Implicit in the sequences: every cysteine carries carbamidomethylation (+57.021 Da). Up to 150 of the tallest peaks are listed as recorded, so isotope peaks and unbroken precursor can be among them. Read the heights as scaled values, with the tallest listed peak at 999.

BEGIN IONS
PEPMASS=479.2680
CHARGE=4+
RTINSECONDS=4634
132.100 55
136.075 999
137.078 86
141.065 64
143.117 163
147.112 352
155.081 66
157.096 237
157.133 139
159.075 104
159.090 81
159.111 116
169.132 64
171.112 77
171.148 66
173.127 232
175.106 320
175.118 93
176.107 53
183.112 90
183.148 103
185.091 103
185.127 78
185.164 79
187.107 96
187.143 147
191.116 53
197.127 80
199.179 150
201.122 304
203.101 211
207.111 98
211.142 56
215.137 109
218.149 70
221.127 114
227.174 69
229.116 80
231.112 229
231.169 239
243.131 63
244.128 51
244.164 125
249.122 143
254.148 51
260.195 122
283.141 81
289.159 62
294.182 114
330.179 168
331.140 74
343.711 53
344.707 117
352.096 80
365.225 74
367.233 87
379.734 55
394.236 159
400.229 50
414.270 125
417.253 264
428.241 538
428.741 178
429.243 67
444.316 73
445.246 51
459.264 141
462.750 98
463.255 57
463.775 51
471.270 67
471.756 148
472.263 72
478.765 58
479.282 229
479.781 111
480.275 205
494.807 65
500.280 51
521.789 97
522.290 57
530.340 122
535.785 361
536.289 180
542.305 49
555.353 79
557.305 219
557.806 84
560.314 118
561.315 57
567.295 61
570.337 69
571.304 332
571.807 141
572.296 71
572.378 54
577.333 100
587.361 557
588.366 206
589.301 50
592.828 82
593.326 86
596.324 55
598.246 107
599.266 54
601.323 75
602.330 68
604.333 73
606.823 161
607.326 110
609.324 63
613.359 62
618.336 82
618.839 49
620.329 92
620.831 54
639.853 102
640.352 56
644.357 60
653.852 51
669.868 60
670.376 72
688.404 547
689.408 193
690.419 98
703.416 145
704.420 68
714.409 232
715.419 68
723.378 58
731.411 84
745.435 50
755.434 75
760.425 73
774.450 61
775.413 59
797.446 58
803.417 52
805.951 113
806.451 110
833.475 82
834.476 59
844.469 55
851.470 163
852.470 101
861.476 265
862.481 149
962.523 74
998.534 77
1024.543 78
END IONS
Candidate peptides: {"TTTTERILFYTGINRK": "confident"}
Modified residues: none
Molecular formula: C85H140N24O26
Theoretical neutral mass: 1913.0371 Da
Error: +3.0 ppm
Backbone bonds with an ion: 11 of 15
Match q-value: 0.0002
Observed mass: 1913.043 Da
Residues the ladder does not order: E5-I7, N14-R15
Peak labels:
  136.075 immonium Y
  587.361 y5
  688.404 y6
  147.112 y1
  175.106 a2
  417.253 y3
  203.101 b2
  588.366 y5 isotope
  689.408 y6 isotope
  428.741 y14^4+
  851.470 y7
  530.340 y4
  344.707 y6^2+
  294.182 y5^2+
  805.951 y13^2+
  806.451 y13^2+ isotope
  185.091 b2-H2O
  852.470 y7 isotope
  137.078 immonium Y isotope
  998.534 y8
  755.434 y12^2+
  604.333 y10-NH3^2+
  570.337 y5-NH3
  797.446 y13-NH3^2+
  176.107 a2 isotope
  803.417 b7
  500.280 internal TERI
  400.229 y3-NH3

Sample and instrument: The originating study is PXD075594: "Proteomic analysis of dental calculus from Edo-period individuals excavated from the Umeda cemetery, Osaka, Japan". Experimental condition: organism: Homo sapiens; material: dental calculus (archaeological). Peptides were produced with trypsin as the protease. How were the spectra acquired? On Q Exactive Plus, using HCD.